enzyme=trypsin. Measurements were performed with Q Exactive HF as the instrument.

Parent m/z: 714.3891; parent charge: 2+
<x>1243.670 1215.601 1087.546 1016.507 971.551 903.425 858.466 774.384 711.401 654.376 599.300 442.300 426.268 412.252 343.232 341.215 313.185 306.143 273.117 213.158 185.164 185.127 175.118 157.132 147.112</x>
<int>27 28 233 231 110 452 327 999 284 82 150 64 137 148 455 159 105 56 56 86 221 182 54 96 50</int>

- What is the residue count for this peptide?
  13 residues long.

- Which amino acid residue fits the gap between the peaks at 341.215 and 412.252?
  The interval measures 71.037 and matches alanine (A), residue mass 71.037.

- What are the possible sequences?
  1. LVQALEPWTGSAR, near certain

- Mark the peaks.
  157.13 internal-AL-CO | 175.12 y1+ | 185.13 internal-AL | 185.16 a2+ | 213.16 b2+ | 313.19 internal-QAL | 341.22 b3+ | 412.25 b4+ | 599.30 y11-H2O++ | 654.38 b6+ | 774.38 y7+ | 903.43 y8+ | 1016.51 y9+ | 1087.55 y10+ | 1215.60 y11+

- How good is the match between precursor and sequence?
  The m/z should be 714.3857 in theory, so the error is +4.7 ppm.

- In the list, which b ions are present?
  b2, b3, b4 and b6.